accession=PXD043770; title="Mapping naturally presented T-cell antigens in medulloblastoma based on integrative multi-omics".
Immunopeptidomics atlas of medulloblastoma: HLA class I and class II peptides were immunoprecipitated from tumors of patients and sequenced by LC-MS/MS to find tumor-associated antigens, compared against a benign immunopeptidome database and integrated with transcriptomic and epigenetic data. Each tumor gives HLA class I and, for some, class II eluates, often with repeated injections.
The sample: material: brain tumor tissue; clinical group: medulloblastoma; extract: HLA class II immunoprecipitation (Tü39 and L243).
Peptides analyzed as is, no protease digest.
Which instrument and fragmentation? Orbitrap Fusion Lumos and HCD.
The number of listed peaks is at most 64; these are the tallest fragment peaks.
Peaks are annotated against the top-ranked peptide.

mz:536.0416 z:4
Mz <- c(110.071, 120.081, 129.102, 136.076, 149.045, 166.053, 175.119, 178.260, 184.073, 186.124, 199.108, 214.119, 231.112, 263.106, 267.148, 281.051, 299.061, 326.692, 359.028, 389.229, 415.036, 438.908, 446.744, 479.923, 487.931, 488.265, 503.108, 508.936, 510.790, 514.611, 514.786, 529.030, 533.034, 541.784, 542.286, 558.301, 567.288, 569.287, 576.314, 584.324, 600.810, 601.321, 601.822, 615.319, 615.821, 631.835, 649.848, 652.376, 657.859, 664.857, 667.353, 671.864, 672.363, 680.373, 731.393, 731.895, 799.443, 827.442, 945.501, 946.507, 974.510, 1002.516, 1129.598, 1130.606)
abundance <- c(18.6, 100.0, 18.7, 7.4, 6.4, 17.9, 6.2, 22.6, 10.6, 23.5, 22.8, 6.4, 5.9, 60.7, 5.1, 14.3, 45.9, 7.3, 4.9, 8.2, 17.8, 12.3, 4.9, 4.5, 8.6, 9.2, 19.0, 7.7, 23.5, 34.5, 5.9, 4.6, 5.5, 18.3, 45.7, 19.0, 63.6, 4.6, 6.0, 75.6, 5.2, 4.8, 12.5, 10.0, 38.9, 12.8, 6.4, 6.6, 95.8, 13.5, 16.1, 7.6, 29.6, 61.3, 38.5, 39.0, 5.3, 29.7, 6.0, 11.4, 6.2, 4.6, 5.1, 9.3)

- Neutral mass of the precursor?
  With 1.00728 as the proton mass, (m/z − 1.00728) × 4 = 2140.137 Da.

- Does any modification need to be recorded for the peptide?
  Yes, the peptide is modified: cyclisation to pyroglutamate on the N-terminus.

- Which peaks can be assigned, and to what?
  120.08 is imm(F), 175.12 is y1+, 389.23 is y5++, 438.91 is y9+++, 446.74 is y6++, 487.93 is y10+++, 488.27 is y10+++ iso1, 510.79 is y7++, 567.29 is b5+, 584.32 is y8++, 652.38 is a6+, 657.86 is y9++, 680.37 is b6+, 731.39 is y10++, 731.90 is y10++ iso1, 799.44 is a7+, 827.44 is b7+, 974.51 is b8+

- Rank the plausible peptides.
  {"(-17.03)-QIRGEIFFFKDRFIWR": "99%"}

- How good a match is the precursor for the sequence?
  Taking 536.0415 as the calculated m/z, the error equals +0.1 ppm.

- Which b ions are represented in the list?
  b5, b6, b7 and b8.

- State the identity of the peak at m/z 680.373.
  m/z 680.373 is identified as b6+, representing the first 6 residues (QIRGEI), charge 1+.

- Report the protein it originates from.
  72 kDa type IV collagenase (MMP2, P08253), residues 480 to 495.